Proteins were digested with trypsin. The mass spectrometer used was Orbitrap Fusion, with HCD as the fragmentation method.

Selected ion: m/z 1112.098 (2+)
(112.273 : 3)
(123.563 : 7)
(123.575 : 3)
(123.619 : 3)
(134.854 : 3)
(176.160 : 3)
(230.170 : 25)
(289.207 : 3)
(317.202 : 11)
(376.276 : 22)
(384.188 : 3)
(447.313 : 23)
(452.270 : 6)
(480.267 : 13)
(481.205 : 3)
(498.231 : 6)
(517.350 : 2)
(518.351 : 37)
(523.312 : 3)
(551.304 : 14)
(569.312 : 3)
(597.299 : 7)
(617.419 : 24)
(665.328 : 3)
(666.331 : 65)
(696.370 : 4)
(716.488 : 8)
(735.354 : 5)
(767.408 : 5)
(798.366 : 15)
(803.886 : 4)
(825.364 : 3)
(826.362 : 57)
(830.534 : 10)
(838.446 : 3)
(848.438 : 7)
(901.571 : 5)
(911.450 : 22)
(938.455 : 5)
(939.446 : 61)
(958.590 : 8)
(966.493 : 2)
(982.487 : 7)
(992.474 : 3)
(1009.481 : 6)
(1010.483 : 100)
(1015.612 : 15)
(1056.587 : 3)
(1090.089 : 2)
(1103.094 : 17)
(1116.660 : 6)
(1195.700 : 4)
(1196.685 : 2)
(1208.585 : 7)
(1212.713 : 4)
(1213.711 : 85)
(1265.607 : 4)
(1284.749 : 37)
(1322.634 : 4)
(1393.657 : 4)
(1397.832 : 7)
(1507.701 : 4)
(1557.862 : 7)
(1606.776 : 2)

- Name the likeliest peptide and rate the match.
  (tmt)-SYADC(cam)IAPTGGANVVAAK(tmt)
Reliability: high

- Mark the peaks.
  230.170: intact tag, 289.207: a1, 317.202: b1, 376.276: y1, 384.188: internal PTGGA, 447.313: y2, 452.270: a2, 480.267: b2, 498.231: internal PTGGAN, 518.351: y3, 523.312: a3, 551.304: b3, 617.419: y4, 666.331: b4, 716.488: y5, 798.366: a5, 826.362: b5, 830.534: y6, 901.571: y7, 911.450: a6, 939.446: b6, 958.590: y8, 982.487: a7, 992.474: b7-H2O, 1010.483: b7, 1015.612: y9, 1103.094: precursor-H2O++, 1116.660: y10, 1195.700: y11-H2O, 1196.685: y11-NH3, 1208.585: b9, 1213.711: y11, 1265.607: b10, 1284.749: y12, 1322.634: b11, 1393.657: b12, 1397.832: y13, 1507.701: b13, 1557.862: y14, 1606.776: b14